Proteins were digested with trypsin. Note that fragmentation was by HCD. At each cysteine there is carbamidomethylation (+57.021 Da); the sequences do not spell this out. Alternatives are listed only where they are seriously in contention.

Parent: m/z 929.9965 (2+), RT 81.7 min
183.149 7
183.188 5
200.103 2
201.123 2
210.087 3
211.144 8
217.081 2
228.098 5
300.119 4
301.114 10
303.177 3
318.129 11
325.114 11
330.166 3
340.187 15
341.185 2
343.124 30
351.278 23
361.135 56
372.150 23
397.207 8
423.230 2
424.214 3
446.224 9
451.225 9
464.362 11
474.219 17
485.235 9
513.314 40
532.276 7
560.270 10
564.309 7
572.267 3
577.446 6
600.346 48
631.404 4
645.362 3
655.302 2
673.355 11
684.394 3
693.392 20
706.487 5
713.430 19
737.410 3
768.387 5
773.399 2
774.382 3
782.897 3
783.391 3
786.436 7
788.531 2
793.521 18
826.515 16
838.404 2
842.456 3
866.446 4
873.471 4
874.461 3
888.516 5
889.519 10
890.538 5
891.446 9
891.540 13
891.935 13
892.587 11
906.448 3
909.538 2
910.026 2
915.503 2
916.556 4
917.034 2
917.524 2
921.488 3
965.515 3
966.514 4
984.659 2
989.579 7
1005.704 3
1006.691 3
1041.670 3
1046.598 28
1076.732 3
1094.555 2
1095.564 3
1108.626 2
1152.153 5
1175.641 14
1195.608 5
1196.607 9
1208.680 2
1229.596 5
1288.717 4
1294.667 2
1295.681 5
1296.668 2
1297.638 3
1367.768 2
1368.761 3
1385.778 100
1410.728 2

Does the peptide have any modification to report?
Yes, it bears carbamylation on the N-terminus.

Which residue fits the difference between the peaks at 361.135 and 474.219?
Taking the difference yields 113.084, in agreement with leucine or isoleucine (L/I), residue mass 113.084.

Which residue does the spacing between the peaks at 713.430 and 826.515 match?
The spacing comes out at 113.085. That corresponds to leucine or isoleucine (L/I), residue mass 113.084.

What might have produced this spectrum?
[Carbamyl]-TTDIPLEGYLLSPIQR
Confidence in the match: near certain, 99%
Other possibilities: nothing close

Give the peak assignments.
y2 = 303.177; y4 = 513.314; y5 = 600.346; y6 = 713.430; y7 = 826.515; y8 = 989.579; y9 = 1046.598; y10 = 1175.641; y11 = 1288.717; y12 = 1385.778; y12^2+ = 693.392; b3 = 361.135; b4 = 474.219; y12-18 = 1367.768; y12-17 = 1368.761; y12-18^2+ = 684.394; b2-18 = 228.098; b3-18 = 343.124; a4 = 446.224; parent-17^2+ = 921.488; internal-IP-28 = 183.149; internal-LS = 201.123; internal-IP = 211.144; internal-TD = 217.081; internal-TDI = 330.166; internal-PLE = 340.187; internal-PLEG = 397.207; internal-PLEGY = 560.270; internal-PLEGYL = 673.355

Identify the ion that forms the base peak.
The signal at m/z 1385.778 corresponds to y12, namely the last 12 residues (PLEGYLLSPIQR), charge 1+.

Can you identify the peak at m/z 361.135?
Ion b3 is the peak at m/z 361.135: the first 3 residues (TTD), charge 1+.

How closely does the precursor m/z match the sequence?
The calculated m/z equals 929.9991; accordingly, the error equals -2.8 ppm.